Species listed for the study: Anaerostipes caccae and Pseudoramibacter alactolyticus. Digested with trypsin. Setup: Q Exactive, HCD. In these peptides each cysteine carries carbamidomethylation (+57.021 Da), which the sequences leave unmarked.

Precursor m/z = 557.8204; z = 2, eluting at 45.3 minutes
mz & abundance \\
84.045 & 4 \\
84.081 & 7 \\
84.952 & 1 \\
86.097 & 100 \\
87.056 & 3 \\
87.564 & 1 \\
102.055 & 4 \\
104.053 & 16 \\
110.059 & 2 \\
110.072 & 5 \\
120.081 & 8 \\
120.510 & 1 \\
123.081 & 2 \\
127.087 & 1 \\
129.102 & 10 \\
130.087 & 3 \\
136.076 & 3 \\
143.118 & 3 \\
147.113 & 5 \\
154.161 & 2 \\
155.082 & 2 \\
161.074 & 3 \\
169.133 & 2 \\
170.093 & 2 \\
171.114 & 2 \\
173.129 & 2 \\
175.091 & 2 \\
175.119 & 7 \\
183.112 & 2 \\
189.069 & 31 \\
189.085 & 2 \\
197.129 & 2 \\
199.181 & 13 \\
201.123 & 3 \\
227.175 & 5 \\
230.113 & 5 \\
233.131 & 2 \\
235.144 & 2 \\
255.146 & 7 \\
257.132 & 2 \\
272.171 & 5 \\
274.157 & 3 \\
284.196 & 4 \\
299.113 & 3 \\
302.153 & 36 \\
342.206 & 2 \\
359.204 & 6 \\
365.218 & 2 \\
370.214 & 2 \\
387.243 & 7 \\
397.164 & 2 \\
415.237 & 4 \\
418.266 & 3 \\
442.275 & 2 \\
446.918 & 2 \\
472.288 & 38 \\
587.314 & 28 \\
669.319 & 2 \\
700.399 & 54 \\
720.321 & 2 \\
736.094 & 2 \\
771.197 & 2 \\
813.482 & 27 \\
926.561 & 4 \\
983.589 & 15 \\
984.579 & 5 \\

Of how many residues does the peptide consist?
Its length is 10 residues.

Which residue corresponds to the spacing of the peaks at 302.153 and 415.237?
The spacing of 113.084 matches leucine or isoleucine (L/I), whose residue mass is 113.084.

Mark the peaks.
m/z 175.119: y1
m/z 272.171: y2
m/z 359.204: y3
m/z 472.288: y4
m/z 587.314: y5
m/z 700.399: y6
m/z 813.482: y7
m/z 926.561: y8
m/z 983.589: y9
m/z 189.069: b2
m/z 302.153: b3
m/z 415.237: b4
m/z 255.146: y2-NH3
m/z 161.074: a2
m/z 274.157: a3
m/z 387.243: a4
m/z 143.118: internal GL-CO
m/z 171.114: internal GL
m/z 173.129: internal IS-CO
m/z 183.112: internal IS-H2O
m/z 199.181: internal LI-CO
m/z 201.123: internal IS
m/z 227.175: internal LI
m/z 284.196: internal GLI
m/z 86.097: immonium L/I
m/z 104.053: immonium M

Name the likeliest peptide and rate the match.
MGLILDISPR
Probability: 99%

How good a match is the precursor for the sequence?
That is an error of +4.2 ppm, since the calculated m/z is 557.8181.